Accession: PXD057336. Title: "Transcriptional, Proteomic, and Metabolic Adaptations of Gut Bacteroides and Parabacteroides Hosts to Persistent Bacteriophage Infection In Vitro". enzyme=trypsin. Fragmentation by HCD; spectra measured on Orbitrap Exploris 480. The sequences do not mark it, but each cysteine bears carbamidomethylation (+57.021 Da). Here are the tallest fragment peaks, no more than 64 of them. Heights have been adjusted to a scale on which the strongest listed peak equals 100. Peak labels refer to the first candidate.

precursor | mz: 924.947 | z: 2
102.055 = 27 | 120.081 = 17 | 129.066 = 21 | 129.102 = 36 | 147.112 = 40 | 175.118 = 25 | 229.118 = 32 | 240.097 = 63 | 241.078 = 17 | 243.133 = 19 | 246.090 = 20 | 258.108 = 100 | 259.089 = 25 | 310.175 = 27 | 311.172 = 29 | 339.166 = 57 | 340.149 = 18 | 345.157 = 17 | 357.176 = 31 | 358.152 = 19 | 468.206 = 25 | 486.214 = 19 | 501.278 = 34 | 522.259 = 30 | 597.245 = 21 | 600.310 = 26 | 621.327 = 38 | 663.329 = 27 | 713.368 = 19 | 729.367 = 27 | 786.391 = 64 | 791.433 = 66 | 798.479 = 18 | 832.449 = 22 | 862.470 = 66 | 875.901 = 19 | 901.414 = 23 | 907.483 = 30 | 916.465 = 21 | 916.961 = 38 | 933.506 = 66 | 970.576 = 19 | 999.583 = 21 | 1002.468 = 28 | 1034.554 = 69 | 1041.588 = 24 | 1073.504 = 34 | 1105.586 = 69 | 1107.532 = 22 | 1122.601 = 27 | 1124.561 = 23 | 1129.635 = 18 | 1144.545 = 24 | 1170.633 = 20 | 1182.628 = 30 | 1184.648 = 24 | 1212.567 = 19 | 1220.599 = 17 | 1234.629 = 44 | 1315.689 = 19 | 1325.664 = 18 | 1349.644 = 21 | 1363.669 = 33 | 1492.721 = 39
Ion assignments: {"a1": 102.055, "int AG": 129.066, "y1-H2O": 129.102, "y1": 147.112, "int VE": 229.118, "b2-H2O": 240.097, "b2-NH3": 241.078, "b2": 258.108, "b3-H2O": 339.166, "b3-NH3": 340.149, "b3": 357.176, "b4-H2O": 468.206, "b4": 486.214, "y4": 522.259, "b5-H2O": 597.245, "y5": 621.327, "y7": 791.433, "y8": 862.470, "y9": 933.506, "y10": 1034.554, "y11-CH4SO": 1041.588, "y11": 1105.586, "y12-CH4SO": 1170.633, "y12": 1234.629, "y13": 1363.669, "y14": 1492.721}
Candidate: EQVEEEATAAGIVDM[Oxidation]IK [confident]
Mods: oxidation on M15; Calculated mass: 1847.8823 Da; Explained intensity: 53%; Order not fixed by the main ion series: E1-Q2, G11-I12, D14-I16